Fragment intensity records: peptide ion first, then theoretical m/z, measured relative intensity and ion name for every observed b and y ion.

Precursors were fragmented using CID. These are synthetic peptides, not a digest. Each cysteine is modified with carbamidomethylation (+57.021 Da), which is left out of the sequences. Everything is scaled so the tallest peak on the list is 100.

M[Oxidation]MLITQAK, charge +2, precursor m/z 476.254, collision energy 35
(147.1128 2) "y1"
(218.1499 5) "y2"
(279.0832 42) "b2"
(346.2085 6) "y3"
(392.1672 78) "b3"
(447.2562 57) "y4"
(505.2513 18) "b4"
(560.3402 100) "y5"
(606.2990 3) "b5"
(673.4243 88) "y6"
(734.3575 4) "b6"
(804.4648 7) "y7"
(805.3947 4) "b7"

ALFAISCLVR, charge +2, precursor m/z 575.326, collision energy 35
(175.1190 14) "y1"
(185.1284 5) "b2"
(274.1874 23) "y2"
(332.1969 17) "b3"
(374.2127 4) "y6++"
(387.2714 5) "y3"
(403.2340 34) "b4"
(483.2655 80) "y8++"
(516.3181 47) "b5"
(539.8075 9) "y9++"
(547.3021 71) "y4"
(603.3501 36) "b6"
(634.3341 100) "y5"
(747.4182 46) "y6"
(763.3807 5) "b7"
(818.4553 32) "y7"
(876.4648 28) "b8"
(965.5237 26) "y8"
(975.5332 38) "b9"

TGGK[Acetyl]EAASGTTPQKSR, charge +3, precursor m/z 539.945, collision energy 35
(159.0764 3) "b2"
(216.0979 3) "b3"
(262.1510 2) "y2"
(308.1823 13) "y5++"
(329.1638 1) "b7++"
(358.7061 5) "y6++"
(386.2034 22) "b4"
(390.2459 3) "y3"
(409.2299 2) "y7++"
(437.7407 11) "y8++"
(451.7143 2) "b10++"
(481.2567 32) "y9++"
(515.2460 9) "b5"
(516.7753 44) "y10++"
(518.3045 4) "y4"
(552.2938 76) "y11++"
(586.2831 6) "b6"
(615.3573 30) "y5"
(616.8151 100) "y12++"
(657.3203 3) "b7"
(701.8679 43) "y13++"
(716.4050 5) "y6"
(722.3574 5) "b15++"
(730.3786 60) "y14++"
(744.3522 1) "b8"
(758.8893 46) "y15++"
(817.4526 2) "y7"
(874.4741 3) "y8"
(961.5061 3) "y9"